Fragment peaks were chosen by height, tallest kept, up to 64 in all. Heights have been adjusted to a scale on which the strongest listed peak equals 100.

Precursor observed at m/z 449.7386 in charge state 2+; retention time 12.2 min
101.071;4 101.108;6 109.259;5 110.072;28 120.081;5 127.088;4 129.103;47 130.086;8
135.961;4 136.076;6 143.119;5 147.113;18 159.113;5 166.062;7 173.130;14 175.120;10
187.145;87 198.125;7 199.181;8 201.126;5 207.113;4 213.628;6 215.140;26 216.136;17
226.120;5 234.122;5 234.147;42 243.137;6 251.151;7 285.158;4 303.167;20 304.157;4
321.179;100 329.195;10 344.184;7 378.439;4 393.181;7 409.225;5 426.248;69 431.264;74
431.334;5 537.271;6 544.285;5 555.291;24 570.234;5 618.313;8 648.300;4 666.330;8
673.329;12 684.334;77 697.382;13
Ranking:
- TLEEPPGR - confident, 99%
Mods: none
Chemical formula: C38H63N11O14
Monoisotopic mass: 897.4556 Da
Precursor mass error: +7.8 ppm
Protein match: DNA polymerase III subunit gamma/tau (dnaX, A0A4P6HKX7)
Residues whose order the peaks leave open: T1-L2, P6-G7
Assigned peaks: 175.120 (y1), 329.195 (y3), 426.248 (y4), 213.628 (y4^2), 555.291 (y5), 684.334 (y6), 215.140 (b2), 344.184 (b3), 409.225 (y4-NH3), 666.330 (y6-H2O), 187.145 (a2)

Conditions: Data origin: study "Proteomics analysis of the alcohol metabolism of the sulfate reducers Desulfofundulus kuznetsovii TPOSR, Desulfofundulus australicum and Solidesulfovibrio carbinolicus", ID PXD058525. The digest was prepared with trypsin. Run on Orbitrap Exploris 480, fragmented with HCD.